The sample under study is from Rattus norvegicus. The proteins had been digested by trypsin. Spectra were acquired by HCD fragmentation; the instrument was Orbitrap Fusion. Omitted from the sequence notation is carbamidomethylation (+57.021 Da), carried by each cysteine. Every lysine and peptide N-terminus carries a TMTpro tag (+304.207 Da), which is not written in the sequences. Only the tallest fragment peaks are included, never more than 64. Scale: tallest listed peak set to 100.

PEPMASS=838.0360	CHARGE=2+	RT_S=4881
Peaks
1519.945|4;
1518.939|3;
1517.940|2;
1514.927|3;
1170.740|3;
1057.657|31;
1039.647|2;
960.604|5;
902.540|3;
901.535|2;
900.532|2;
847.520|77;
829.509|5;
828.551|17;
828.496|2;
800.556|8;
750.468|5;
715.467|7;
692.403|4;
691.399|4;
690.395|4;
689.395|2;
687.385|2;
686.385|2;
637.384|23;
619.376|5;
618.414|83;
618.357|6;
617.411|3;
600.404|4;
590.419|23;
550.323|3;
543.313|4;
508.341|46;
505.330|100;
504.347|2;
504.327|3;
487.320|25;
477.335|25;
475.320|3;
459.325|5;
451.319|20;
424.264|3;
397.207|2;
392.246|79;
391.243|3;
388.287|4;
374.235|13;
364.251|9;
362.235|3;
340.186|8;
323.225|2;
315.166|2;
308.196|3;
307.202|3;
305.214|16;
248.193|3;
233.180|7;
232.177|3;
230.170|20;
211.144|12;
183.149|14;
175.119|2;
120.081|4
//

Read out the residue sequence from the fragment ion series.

The precursor ion (m/z 838.0360, charge 2+) has a neutral mass of 1674.057 Da.

y ions, from the C-terminus, starting at water plus a proton (19.018):
y1 451.319: +432.301 = K(+304.21)
y2 508.341: +57.022 = G
y3 637.384: +129.043 = E
y4 750.468: +113.084 = L/I
y5 847.520: +97.052 = P
y6 960.604: +113.084 = L/I
y7 1057.657: +97.053 = P
y8 1170.740: +113.083 = L/I
Gap from the last y ion to MH+: 504.32 = a mass that would fit L/I + S, or T + V, after taking off the terminal +304.21

Here is the b series, read from the N-terminus and starting from a proton (1.007):
b1 392.246: +391.239 = S with the terminal +304.21
b2 505.330: +113.084 = L/I
b3 618.414: +113.084 = L/I
b4 715.467: +97.053 = P
b5 828.551: +113.084 = L/I

Spectrum assigned to SLLPLPLEGK (calc. 1674.058 Da). The ladders do not distinguish L from I.

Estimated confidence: 99%
Interpreted peaks: 183.149 int LP-CO, 211.144 int LP, 305.214 tag ion, 308.196 int PLP, 340.186 int PLE, 364.251 a1, 392.246 b1, 397.207 int PLEG, 424.264 y5++, 451.319 y1, 477.335 a2, 487.320 b2-H2O, 505.330 b2, 508.341 y2, 550.323 int PLPLE, 590.419 a3, 600.404 b3-H2O, 618.414 b3, 619.376 y3-H2O, 637.384 y3, 715.467 b4, 750.468 y4, 800.556 a5, 828.551 b5, 847.520 y5, 960.604 y6, 1039.647 y7-H2O, 1057.657 y7, 1170.740 y8